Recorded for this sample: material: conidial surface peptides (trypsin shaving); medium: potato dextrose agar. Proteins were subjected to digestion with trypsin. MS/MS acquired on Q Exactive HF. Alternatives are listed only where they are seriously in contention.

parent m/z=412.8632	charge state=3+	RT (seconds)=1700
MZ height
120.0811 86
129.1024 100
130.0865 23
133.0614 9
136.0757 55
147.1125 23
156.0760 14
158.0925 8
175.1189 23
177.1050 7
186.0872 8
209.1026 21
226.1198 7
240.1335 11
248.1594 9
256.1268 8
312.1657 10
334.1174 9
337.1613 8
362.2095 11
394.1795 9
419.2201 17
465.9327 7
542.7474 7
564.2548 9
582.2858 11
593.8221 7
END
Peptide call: AHQGFNYGNTK
Est. probability: 99%
Chemical formula: C54H77N17O17 | Calculated mass: 1235.5683 Da | Mass error: -0.5 ppm | Matched intensity: 73% | Bonds covered: 7 of 10 | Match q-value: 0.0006 | Measured neutral mass: 1235.568 Da | Specificity: one end was not made by the enzyme | Residues the ladder does not order: A1-H2, F5-N6, G8-N9
What each peak is:
120.0811	immonium F
129.1024	y1-H2O
130.0865	y1-NH3
136.0757	immonium Y
147.1125	y1
158.0925	internal-QG-CO
186.0872	internal-QG
209.1026	b2
248.1594	y2
337.1613	b3
394.1795	b4
419.2201	y4
582.2858	y5